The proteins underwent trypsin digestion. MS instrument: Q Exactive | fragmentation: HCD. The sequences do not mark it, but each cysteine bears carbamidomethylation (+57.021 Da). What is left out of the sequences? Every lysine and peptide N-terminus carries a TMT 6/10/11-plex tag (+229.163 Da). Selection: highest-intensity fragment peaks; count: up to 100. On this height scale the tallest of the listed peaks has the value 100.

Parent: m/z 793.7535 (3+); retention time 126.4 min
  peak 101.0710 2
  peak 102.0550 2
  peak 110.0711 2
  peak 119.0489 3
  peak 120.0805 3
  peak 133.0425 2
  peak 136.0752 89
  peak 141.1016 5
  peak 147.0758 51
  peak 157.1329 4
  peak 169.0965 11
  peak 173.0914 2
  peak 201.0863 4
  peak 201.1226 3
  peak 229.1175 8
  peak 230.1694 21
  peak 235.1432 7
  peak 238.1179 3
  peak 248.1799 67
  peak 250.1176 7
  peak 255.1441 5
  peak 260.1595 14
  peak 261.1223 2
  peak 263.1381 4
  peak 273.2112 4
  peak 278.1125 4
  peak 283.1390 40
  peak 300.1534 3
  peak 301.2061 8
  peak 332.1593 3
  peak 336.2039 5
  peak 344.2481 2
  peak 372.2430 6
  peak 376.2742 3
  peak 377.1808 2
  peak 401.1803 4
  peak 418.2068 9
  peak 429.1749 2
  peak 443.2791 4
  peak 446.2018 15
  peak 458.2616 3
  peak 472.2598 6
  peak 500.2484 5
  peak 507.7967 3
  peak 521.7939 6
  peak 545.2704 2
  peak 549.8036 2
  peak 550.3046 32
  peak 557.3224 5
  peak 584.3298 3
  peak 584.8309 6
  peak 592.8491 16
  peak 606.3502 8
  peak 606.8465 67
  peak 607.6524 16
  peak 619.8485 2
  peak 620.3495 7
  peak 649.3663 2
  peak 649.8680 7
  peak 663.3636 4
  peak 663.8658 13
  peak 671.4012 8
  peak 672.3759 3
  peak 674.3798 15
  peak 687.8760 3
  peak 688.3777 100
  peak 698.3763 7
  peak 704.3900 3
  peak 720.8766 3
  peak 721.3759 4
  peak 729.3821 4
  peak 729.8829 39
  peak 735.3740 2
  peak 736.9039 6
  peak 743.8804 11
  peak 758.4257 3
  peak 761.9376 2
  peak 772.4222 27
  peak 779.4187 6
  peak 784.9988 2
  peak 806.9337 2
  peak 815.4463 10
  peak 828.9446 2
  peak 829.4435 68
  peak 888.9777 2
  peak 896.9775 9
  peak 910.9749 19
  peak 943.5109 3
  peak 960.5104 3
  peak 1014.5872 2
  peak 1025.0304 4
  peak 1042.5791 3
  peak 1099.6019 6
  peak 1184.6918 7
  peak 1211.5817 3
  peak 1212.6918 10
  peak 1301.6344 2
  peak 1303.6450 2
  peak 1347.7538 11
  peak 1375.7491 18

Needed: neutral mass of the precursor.
2378.239 Da [(m/z − 1.00728) × 3].

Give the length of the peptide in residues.
The peptide has 20 residues.

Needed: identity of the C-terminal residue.
Glutamine (Q).

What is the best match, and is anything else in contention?
GRLDSGQVGLYPANYVEAIQ - near certain, 99%

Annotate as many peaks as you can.
y1 +Q 147.0758
y2 +I 260.1595
b4 671.4012
b4²⁺ 336.2039
b5 +S 758.4257
b6 +G 815.4463
b7 +Q 943.5109
b7²⁺ 472.2598
b8 +V 1042.5791
b8²⁺ 521.7939
b9 +G 1099.6019
b9²⁺ 550.3046
b10 +L 1212.6918
b10²⁺ 606.8465
b11 +Y 1375.7491
b11²⁺ 688.3777
b12²⁺ +P 736.9039
b13²⁺ +A 772.4222
b14²⁺ +N 829.4435
b15²⁺ +Y 910.9749
b16²⁺ +V 960.5104
b17²⁺ +E 1025.0304
a8 1014.5872
a10 1184.6918
a11 1347.7538
PA-CO internal 141.1016
PA internal 169.0965
EA-CO internal 173.0914
EA internal 201.0863
LD-CO internal 201.1226
LD internal 229.1175
YV-CO internal 235.1432
NY-CO internal 250.1176
YP internal 261.1223
YV internal 263.1381
NY internal 278.1125
PAN internal 283.1390
VEA internal 300.1534
YPA internal 332.1593
NYV internal 377.1808
YPAN internal 446.2018
PANYV internal 545.2704
imm(Q) 101.0710
imm(E) 102.0550
imm(Y) 136.0752
whole tag 230.1694

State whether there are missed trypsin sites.
Yes, 1: after R2.

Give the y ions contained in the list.
y1 and y2.